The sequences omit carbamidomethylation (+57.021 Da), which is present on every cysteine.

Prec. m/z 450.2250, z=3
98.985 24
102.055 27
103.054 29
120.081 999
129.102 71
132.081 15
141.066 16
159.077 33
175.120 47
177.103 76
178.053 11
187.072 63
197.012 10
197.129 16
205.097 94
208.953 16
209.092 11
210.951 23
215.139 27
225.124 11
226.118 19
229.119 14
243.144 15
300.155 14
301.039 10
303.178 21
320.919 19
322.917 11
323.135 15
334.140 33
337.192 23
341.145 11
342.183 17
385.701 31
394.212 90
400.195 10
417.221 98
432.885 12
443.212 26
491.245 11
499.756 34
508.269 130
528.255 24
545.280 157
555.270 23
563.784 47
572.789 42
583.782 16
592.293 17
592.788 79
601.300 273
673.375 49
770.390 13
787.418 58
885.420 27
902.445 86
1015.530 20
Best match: FGELDNKQNQR
Reliability: 99%
Next best: n/a
Mods: none
Calculated monoisotopic mass: 1347.6531 Da
Share of listed intensity explained: 86%
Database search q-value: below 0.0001
Protein match: Phosphoribosylformylglycinamidine synthase subunit PurL (purL, P65900)
Position in protein: 139-149
Taxon: Staphylococcus aureus
Measured neutral mass: 1347.653 Da
Stretches of unproven order: none
Ions assigned: 120.081 (imm. F) | 601.300 (y(10) 2+) | 545.280 (y(4)) | 508.269 (y(8) 2+) | 417.221 (y(3)) | 205.097 (b(2)) | 394.212 (y(6) 2+) | 902.445 (y(7)) | 592.788 (y(10)-NH3 2+) | 177.103 (a(2)) | 187.072 (internal-GE) | 787.418 (y(6)) | 673.375 (y(5)) | 175.120 (y(1)) | 563.784 (y(9)-H2O 2+) | 572.789 (y(9) 2+) | 499.756 (y(8)-NH3 2+) | 159.077 (internal-GE-CO) | 334.140 (b(3)) | 385.701 (y(6)-NH3 2+) | 102.055 (imm. E) | 885.420 (y(7)-NH3) | 443.212 (y(7)-NH3 2+) | 528.255 (y(4)-NH3) | 337.192 (y(5) 2+) | 303.178 (y(2)) | 1015.530 (y(8)) | 592.293 (y(10)-H2O 2+) | 243.144 (internal-NK) | 229.119 (internal-LD) | 300.155 (internal-GEL) | 770.390 (y(6)-NH3) | 400.195 (y(3)-NH3)

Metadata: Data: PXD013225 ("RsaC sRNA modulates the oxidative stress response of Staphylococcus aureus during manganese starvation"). Derived from Staphylococcus aureus. Cytoplasmic protein extracts from cells grown 6 h, trypsin digestion, label-free spectral count nanoLC-MS/MS (TripleTOF 5600 or Q Exactive), in triplicate. Recorded for this sample: material: cytoplasmic proteins; method: label-free nanoLC-MS/MS. The digesting enzyme was trypsin.